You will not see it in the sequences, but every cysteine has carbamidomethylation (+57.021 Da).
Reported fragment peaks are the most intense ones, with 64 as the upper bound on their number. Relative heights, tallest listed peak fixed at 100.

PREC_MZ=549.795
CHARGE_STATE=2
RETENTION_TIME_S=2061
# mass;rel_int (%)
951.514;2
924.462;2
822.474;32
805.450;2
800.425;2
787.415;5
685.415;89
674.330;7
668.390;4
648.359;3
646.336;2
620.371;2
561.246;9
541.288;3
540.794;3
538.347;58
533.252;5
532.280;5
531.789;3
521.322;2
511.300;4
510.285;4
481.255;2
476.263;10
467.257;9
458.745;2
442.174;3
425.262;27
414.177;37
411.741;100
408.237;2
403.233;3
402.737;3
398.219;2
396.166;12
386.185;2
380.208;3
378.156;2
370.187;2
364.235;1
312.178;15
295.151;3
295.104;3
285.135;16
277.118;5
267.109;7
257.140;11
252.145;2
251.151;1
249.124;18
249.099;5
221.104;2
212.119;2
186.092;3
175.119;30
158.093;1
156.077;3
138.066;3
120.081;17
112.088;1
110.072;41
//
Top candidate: FEHFLLHR (prob. 0.70); alternatively FQ(+0.98)HFLLHR (prob. 0.20)
More than one peptide fits the precursor and some of the fragments.
Measured neutral mass: 1097.575 Da
Fragment assignments for the leading candidate: 411.741 [y6^2], 685.415 [y5], 538.347 [y4], 110.072 [imm. H], 414.177 [b3], 822.474 [y6], 175.119 [y1], 425.262 [y3], 249.124 [a2], 120.081 [imm. F], 285.135 [HF internal], 312.178 [y2], 396.166 [b3-H2O], 257.140 [HF-CO internal], 476.263 [y7^2], 467.257 [y7-H2O^2], 561.246 [b4], 267.109 [EH internal], 674.330 [b5], 787.415 [b6], 277.118 [b2], 533.252 [a4], 249.099 [EH-H2O internal], 511.300 [HFLL internal], 668.390 [y5-NH3], 295.151 [y2-NH3], 540.794 [prec-H2O^2], 541.288 [prec-NH3^2], 646.336 [a5], 398.219 [HFL internal], 951.514 [y7], 805.450 [y6-NH3], 408.237 [y3-NH3], 521.322 [y4-NH3], 386.185 [a3], 158.093 [y1-NH3], 364.235 [LLH internal], 251.151 [LH internal], 112.088 [imm. R-NH3]

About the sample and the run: The material is from Homo sapiens. The peptides come from proteins digested with trypsin. Fragmentation used: HCD.